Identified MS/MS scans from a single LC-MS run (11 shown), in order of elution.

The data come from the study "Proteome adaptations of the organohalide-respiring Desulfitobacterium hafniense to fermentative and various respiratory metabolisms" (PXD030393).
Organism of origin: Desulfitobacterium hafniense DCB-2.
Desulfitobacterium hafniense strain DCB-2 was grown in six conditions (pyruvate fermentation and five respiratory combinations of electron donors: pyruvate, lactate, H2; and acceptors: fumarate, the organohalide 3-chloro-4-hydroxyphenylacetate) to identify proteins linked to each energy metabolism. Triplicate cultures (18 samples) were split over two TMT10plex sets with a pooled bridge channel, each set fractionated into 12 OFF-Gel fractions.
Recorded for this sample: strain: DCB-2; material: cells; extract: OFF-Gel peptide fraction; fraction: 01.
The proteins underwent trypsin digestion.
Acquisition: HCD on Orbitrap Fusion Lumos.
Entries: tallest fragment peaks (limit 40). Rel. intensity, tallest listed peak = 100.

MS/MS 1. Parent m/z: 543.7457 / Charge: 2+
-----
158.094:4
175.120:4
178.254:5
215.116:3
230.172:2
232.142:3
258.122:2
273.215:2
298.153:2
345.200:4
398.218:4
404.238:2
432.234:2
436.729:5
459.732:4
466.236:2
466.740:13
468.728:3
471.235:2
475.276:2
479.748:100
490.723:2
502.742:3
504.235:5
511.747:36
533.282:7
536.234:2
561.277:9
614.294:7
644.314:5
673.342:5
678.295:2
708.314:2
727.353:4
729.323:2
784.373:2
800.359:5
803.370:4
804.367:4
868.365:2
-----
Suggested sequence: [+229.1629]-DSEM[+15.9949]M[+15.9949]GR
Confidence: very likely, 90%
PTMs: a TMT 6/10/11-plex tag on the N-terminus, oxidation on M4 and oxidation on M5; Calculated mass: 1085.4684 Da; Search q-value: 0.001; Species: Desulfitobacterium hafniense
Peak assignments:
158.094	y1-NH3
175.120	y1
215.116	y2-NH3
230.172	tag ion
232.142	y2
345.200	b1
404.238	a2
432.234	b2
511.747	precursor-CH4SO 2+
533.282	a3
561.277	b3
644.314	b4-CH4SO
678.295	y6-CH4SO
708.314	b4

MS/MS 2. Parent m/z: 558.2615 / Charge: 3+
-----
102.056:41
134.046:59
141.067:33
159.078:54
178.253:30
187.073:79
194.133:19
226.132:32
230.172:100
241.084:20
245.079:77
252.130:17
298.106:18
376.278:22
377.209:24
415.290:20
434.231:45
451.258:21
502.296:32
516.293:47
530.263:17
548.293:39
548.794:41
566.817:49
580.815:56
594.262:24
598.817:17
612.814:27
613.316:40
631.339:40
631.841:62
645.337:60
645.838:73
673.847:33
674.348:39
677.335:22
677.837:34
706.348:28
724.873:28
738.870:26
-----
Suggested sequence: [+229.1629]-M[+15.9949]GC[+57.0215]SGK[+229.1629]EEGED
Confidence: near certain, 99%
PTMs: a TMT 6/10/11-plex tag on the N-terminus, oxidation on M1, carbamidomethylation on C3 and a TMT 6/10/11-plex tag on K6; Calculated mass: 1671.7486 Da; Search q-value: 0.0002; Species: Desulfitobacterium hafniense
Peak assignments:
102.056	Imm-E
134.046	y1
230.172	tag ion
245.079	y2-H2O
377.209	b1
434.231	b2
530.263	b3-CH4SO
548.293	b6 2+
548.794	b6 2+ 13C
594.262	b3
612.814	b7 2+
613.316	b7 2+ 13C
677.335	b8 2+
677.837	b8 2+ 13C

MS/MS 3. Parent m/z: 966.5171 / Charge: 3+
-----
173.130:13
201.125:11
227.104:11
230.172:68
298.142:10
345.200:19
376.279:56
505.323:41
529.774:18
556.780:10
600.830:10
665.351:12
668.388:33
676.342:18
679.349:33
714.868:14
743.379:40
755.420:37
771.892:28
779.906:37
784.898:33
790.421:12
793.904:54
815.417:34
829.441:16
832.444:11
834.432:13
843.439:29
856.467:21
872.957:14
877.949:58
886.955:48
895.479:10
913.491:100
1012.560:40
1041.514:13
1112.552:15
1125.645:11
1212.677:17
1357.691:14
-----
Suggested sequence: [+229.1629]-DTTERPEAVEAGTVSLVGTSYEK[+229.1629]
Confidence: near certain, 99%
PTMs: a TMT 6/10/11-plex tag on the N-terminus and a TMT 6/10/11-plex tag on K23; Calculated mass: 2896.5071 Da; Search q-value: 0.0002; Species: Desulfitobacterium hafniense
Peak assignments:
173.130	int TV-CO
201.125	int TV
227.104	int PE
230.172	tag ion
298.142	int PEA
345.200	b1
376.279	y1
505.323	y2
529.774	b7 2+
556.780	b8-NH3 2+
668.388	y3
676.342	b4
679.349	b10 2+
714.868	b11 2+
743.379	b12 2+
755.420	y4
784.898	b13-H2O 2+
793.904	b13 2+
815.417	b5-NH3
832.444	b5
834.432	b14-H2O 2+
843.439	b14 2+
856.467	y5
877.949	b15-H2O 2+
886.955	b15 2+
895.479	y6-H2O
913.491	y6
1012.560	y7
1041.514	b7-NH3
1112.552	b8-NH3
1125.645	y8
1212.677	y9
1357.691	b10

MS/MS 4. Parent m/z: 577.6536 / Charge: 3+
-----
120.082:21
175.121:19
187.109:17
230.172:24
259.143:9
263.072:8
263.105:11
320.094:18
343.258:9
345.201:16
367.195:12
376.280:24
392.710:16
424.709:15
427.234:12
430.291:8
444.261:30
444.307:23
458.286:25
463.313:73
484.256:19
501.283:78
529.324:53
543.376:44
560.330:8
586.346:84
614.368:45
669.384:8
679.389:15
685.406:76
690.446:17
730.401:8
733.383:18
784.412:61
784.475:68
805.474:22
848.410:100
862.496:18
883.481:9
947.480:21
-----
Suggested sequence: [+229.1629]-DLAGM[+15.9949]DVVAIGPATR
Confidence: near certain, 99%
PTMs: a TMT 6/10/11-plex tag on the N-terminus and oxidation on M5; Calculated mass: 1729.9236 Da; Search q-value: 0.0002; Species: Desulfitobacterium hafniense
Peak assignments:
175.121	y1
230.172	tag ion
259.143	y2-NH3
263.072	int M[+15.9949]D
320.094	int GM[+15.9949]D
345.201	b1
427.234	y4-NH3
430.291	a2
444.261	y4
458.286	b2
484.256	y5-NH3
501.283	y5
529.324	b3
586.346	b4
614.368	y6
669.384	b5-CH4SO
685.406	y7
733.383	b5
784.412	b6-CH4SO
784.475	y8
848.410	b6
883.481	b7-CH4SO
947.480	b7

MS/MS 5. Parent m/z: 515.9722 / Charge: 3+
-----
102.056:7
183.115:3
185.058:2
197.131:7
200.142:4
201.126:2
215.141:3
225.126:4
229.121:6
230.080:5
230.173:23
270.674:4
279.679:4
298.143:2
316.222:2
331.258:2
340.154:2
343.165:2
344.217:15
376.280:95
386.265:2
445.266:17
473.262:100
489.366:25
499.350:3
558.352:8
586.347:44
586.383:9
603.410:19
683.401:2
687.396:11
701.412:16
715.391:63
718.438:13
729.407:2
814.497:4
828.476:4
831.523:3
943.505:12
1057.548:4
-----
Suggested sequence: [+229.1629]-NEIELDNLK[+229.1629]
Confidence: near certain, 99%
PTMs: a TMT 6/10/11-plex tag on the N-terminus and a TMT 6/10/11-plex tag on K9; Calculated mass: 1544.8816 Da; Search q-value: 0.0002; Species: Desulfitobacterium hafniense
Peak assignments:
102.056	Imm-E
201.126	int LD-CO
229.121	int LD
230.080	int DN
230.173	tag ion
316.222	a1
343.165	int LDN
344.217	b1
376.280	y1
445.266	a2
473.262	b2
489.366	y2
558.352	a3
586.347	b3
586.383	y3-NH3
603.410	y3
687.396	a4
701.412	y4-NH3
715.391	b4
718.438	y4
814.497	y5-NH3
828.476	b5
831.523	y5
943.505	b6
1057.548	b7

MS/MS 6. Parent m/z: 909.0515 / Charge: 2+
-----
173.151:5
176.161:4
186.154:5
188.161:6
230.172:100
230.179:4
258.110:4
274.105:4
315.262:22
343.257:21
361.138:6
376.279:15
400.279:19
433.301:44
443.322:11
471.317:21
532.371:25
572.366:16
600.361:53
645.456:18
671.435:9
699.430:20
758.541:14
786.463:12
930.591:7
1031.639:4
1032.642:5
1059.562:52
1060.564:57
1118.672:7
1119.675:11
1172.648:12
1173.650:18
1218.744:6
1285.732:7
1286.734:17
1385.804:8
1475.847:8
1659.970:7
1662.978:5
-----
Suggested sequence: [+229.1629]-IGAEVSTGDILVGK[+229.1629]
Confidence: near certain, 99%
PTMs: a TMT 6/10/11-plex tag on the N-terminus and a TMT 6/10/11-plex tag on K14; Calculated mass: 1816.0712 Da; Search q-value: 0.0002; Species: Desulfitobacterium hafniense
Peak assignments:
230.172	tag ion
258.110	int GAE
274.105	int TGD
315.262	a1
343.257	b1
361.138	int STGD
376.279	y1
400.279	b2
433.301	y2
443.322	a3
471.317	b3
532.371	y3
572.366	a4
600.361	b4
645.456	y4
671.435	a5
699.430	b5
758.541	y5
786.463	b6
930.591	y7
1031.639	y8
1032.642	y8 13C
1059.562	b9
1060.564	b9 13C
1118.672	y9
1172.648	b10
1285.732	b11

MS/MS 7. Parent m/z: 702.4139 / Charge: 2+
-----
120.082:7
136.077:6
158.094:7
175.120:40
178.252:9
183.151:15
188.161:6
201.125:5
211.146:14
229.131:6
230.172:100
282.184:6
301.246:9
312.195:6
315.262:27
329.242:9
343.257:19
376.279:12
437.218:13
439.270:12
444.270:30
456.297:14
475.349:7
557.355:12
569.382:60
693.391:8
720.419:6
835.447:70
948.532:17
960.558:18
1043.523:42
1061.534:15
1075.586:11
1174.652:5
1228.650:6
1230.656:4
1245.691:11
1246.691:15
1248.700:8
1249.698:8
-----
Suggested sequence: [+229.1629]-VDIYDIPIAR
Confidence: near certain, 99%
PTMs: a TMT 6/10/11-plex tag on the N-terminus; Calculated mass: 1402.8023 Da; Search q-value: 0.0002; Species: Desulfitobacterium hafniense
Peak assignments:
136.077	Imm-Y
158.094	y1-NH3
175.120	y1
183.151	int IP-CO
211.146	int IP
229.131	y2-NH3
230.172	tag ion
282.184	int PIA
301.246	a1
329.242	b1
439.270	y4-NH3
444.270	b2
456.297	y4
557.355	b3
569.382	y5
720.419	b4
835.447	b5
948.532	b6
960.558	y8
1075.586	y9

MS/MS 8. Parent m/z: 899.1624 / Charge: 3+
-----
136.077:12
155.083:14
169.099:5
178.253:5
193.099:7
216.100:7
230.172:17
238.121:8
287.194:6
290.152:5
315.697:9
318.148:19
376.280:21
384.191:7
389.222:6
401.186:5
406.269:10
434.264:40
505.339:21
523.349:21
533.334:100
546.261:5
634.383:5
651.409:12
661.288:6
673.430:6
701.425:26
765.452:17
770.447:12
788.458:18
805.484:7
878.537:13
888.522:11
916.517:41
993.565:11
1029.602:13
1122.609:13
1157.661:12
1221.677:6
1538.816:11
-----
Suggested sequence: [+229.1629]-GFVPASQIQPGYVEDLNQFK[+229.1629]
Confidence: near certain, 99%
PTMs: a TMT 6/10/11-plex tag on the N-terminus and a TMT 6/10/11-plex tag on K20; Calculated mass: 2694.4423 Da; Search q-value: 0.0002; Species: Desulfitobacterium hafniense
Peak assignments:
136.077	Imm-Y
155.083	int PG
169.099	int PA
216.100	int SQ
230.172	tag ion
287.194	b1
318.148	int PGY
376.280	y1
384.191	int PASQ
406.269	a2
434.264	b2
505.339	a3
523.349	y2
533.334	b3
546.261	int PGYVE
634.383	y3-NH3
651.409	y3
661.288	int PGYVED
673.430	a5
701.425	b5
765.452	y4
770.447	b6-H2O
788.458	b6
878.537	y5
888.522	a7
916.517	b7
993.565	y6
1029.602	b8
1122.609	y7
1157.661	b9
1221.677	y8
1538.816	y11

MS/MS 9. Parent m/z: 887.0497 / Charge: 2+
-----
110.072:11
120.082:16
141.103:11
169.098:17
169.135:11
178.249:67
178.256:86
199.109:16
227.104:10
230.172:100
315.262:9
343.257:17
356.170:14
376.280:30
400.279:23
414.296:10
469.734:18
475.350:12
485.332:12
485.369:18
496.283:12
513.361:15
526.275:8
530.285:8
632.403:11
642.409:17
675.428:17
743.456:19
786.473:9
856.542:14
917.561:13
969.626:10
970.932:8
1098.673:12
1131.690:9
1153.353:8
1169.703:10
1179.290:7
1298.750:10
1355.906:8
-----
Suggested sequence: [+229.1629]-LGIETILEAEVK[+229.1629]
Confidence: near certain, 99%
PTMs: a TMT 6/10/11-plex tag on the N-terminus and a TMT 6/10/11-plex tag on K12; Calculated mass: 1772.0701 Da; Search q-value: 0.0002; Species: Desulfitobacterium hafniense
Peak assignments:
230.172	tag ion
315.262	a1
343.257	b1
376.280	y1
400.279	b2
475.350	y2
485.369	a3
513.361	b3
642.409	b4
675.428	y4
743.456	b5
856.542	b6
917.561	y6
969.626	b7
1098.673	b8
1131.690	y8
1169.703	b9
1298.750	b10

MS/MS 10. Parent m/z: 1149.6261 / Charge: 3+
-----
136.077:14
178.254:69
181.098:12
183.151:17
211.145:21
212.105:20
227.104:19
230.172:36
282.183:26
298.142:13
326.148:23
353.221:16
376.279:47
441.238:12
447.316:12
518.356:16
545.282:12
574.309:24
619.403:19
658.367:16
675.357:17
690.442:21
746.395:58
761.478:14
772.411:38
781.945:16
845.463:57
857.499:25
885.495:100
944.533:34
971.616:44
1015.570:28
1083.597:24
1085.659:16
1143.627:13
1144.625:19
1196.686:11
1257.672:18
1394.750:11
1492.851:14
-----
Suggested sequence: [+229.1629]-EGEIGGLPTIESYVFSGPEAVNPLAATAAK[+229.1629]
Confidence: very likely, 90%
PTMs: a TMT 6/10/11-plex tag on the N-terminus and a TMT 6/10/11-plex tag on K30; Calculated mass: 3445.8386 Da; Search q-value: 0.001; Species: Desulfitobacterium hafniense
Peak assignments:
136.077	Imm-Y
183.151	int LP-CO
211.145	int LP
212.105	int NP
227.104	int PE
230.172	tag ion
282.183	int PLA
298.142	int PEA
353.221	int PLAA
376.279	y1
441.238	int PTIE
447.316	y2
518.356	y3
545.282	b3
619.403	y4
658.367	b4
690.442	y5
761.478	y6
772.411	b6
857.499	a7
885.495	b7
971.616	y8
1083.597	b9
1085.659	y9
1143.627	precursor-H2O 3+
1196.686	b10
1394.750	b12-H2O

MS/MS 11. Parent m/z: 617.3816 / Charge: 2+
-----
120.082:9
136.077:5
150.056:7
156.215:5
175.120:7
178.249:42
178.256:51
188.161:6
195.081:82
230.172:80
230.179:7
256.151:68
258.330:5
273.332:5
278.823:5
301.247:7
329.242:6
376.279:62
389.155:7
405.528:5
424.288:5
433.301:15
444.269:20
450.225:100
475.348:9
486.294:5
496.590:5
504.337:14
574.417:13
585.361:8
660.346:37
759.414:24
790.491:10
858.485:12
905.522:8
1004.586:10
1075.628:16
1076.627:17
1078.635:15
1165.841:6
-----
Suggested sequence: [+229.1629]-VDTDVVK[+229.1629]
Confidence: near certain, 99%
PTMs: a TMT 6/10/11-plex tag on the N-terminus and a TMT 6/10/11-plex tag on K7; Calculated mass: 1232.7382 Da; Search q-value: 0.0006; Species: Desulfitobacterium hafniense
Peak assignments:
230.172	tag ion
301.247	a1
329.242	b1
376.279	y1
444.269	b2
475.348	y2
574.417	y3
660.346	b4
759.414	b5
790.491	y5
858.485	b6
905.522	y6